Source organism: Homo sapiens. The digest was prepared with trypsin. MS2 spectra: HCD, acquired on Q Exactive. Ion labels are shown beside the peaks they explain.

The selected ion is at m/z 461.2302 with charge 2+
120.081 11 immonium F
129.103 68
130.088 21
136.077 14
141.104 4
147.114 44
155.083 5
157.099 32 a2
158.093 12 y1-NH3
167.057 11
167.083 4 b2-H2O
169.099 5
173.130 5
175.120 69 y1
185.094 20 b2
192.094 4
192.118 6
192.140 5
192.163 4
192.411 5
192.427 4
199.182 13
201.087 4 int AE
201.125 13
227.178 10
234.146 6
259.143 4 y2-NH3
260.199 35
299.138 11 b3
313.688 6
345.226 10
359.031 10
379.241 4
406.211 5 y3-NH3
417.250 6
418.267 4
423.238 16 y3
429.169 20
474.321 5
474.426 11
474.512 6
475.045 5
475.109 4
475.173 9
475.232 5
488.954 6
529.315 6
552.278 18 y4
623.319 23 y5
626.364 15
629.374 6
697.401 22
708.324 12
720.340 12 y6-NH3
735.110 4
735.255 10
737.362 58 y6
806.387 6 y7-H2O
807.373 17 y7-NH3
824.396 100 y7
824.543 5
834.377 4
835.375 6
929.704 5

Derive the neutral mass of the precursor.
Neutral mass = 2 × (m/z − 1.00728) = 920.446 Da.

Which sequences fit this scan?
1. PSNAEFTR, probability 0.99

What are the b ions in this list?
b2 and b3.

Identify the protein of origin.
Protein SLX4IP (SLX4IP, Q5VYV7), residues 65 to 72.

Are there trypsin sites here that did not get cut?
Zero.